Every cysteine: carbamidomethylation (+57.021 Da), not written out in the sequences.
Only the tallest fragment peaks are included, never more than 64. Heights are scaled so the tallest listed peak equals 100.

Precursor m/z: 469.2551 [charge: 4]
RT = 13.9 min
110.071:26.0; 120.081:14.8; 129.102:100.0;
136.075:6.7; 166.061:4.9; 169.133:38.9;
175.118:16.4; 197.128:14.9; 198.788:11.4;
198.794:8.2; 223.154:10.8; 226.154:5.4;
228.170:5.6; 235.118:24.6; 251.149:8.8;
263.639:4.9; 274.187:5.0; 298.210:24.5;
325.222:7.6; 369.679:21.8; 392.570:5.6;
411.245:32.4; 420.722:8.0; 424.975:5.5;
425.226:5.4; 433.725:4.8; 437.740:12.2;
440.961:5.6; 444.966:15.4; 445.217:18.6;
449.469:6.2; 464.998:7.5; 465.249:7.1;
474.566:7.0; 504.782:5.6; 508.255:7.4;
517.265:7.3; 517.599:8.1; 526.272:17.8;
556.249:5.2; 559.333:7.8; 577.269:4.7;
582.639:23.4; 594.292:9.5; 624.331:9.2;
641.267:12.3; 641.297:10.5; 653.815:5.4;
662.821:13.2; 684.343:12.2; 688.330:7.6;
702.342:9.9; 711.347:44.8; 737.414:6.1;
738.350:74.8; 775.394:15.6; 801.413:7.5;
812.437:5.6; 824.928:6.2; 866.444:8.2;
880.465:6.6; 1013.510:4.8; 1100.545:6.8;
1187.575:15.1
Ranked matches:
- KPVKPHSSFKPDN(+0.98)HVR (prob. 99%)
Formula: C84H132N26O23
Calculated monoisotopic mass: 1872.9959 Da
Precursor error: -2.4 ppm
Bond coverage: 15 of 15
Source protein: Protein PRRC2C (PRRC2C, Q9Y520)
Order not fixed by the main ion series: none
Peaks accounted for:
110.071:26.0 Imm-H; 120.081:14.8 Imm-F; 129.102:100.0 ?;
136.075:6.7 ?; 166.061:4.9 ?; 169.133:38.9 int PV-CO;
175.118:16.4 y1; 197.128:14.9 int PV; 198.788:11.4 ?;
198.794:8.2 ?; 223.154:10.8 ?; 226.154:5.4 b2;
228.170:5.6 int VK; 235.118:24.6 int PH; 251.149:8.8 ?;
263.639:4.9 y4++; 274.187:5.0 y2; 298.210:24.5 ?;
325.222:7.6 b3; 369.679:21.8 y6++; 392.570:5.6 ?;
411.245:32.4 y3; 420.722:8.0 ?; 424.975:5.5 ?;
425.226:5.4 ?; 433.725:4.8 y7++; 437.740:12.2 ?;
440.961:5.6 ?; 444.966:15.4 ?; 445.217:18.6 ?;
449.469:6.2 ?; 464.998:7.5 precursor-NH3++++; 465.249:7.1 precursor-NH3++++ isotope;
474.566:7.0 y12+++; 504.782:5.6 b9++; 508.255:7.4 ?;
517.265:7.3 y13+++; 517.599:8.1 y13+++ isotope; 526.272:17.8 y4;
556.249:5.2 int PHSSF; 559.333:7.8 int PVKPH; 577.269:4.7 ?;
582.639:23.4 y15+++; 594.292:9.5 y10++; 624.331:9.2 ?;
641.267:12.3 ?; 641.297:10.5 y5; 653.815:5.4 y11-H2O++;
662.821:13.2 y11++; 684.343:12.2 int PHSSFK; 688.330:7.6 ?;
702.342:9.9 y12-H2O++; 711.347:44.8 y12++; 737.414:6.1 ?;
738.350:74.8 y6; 775.394:15.6 y13++; 801.413:7.5 ?;
812.437:5.6 ?; 824.928:6.2 y14++; 866.444:8.2 y7;
880.465:6.6 ?; 1013.510:4.8 y8; 1100.545:6.8 y9;
1187.575:15.1 y10

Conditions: This one is from Homo sapiens. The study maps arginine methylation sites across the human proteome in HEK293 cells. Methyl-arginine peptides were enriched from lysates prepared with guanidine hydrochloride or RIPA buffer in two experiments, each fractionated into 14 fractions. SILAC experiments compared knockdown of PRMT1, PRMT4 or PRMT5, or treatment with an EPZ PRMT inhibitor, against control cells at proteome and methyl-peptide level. Sample conditions: strain: HEK293; material: cells; method: SILAC labelling; fraction: 12. Protease used: trypsin. Ions fragmented via HCD.